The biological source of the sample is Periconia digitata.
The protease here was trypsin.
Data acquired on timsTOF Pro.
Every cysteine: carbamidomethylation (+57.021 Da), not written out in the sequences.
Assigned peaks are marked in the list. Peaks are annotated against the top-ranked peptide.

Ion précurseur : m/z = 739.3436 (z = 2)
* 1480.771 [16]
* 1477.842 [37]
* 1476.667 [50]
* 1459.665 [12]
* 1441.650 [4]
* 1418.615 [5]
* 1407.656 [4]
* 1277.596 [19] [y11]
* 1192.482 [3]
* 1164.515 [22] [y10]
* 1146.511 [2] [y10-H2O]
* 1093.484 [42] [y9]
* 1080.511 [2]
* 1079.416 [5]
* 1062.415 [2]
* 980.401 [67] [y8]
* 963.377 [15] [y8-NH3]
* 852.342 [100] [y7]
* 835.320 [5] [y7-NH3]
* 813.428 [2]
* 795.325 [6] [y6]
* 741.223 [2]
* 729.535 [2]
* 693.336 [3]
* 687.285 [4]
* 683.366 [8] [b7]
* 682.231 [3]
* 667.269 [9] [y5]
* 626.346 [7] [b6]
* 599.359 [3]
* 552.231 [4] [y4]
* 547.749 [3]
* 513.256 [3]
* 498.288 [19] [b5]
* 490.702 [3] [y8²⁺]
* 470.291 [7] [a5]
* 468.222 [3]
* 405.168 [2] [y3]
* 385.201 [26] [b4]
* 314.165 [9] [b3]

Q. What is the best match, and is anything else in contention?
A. AEIALQGQDFDDR
Confidence: 99%
Lower-ranked matches: n/a

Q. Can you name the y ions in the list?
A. y3, y4, y5, y6, y7, y8, y9, y10 and y11.

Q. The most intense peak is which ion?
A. The signal at m/z 852.342 is annotated y7: the last 7 residues (GQDFDDR), charge 1+.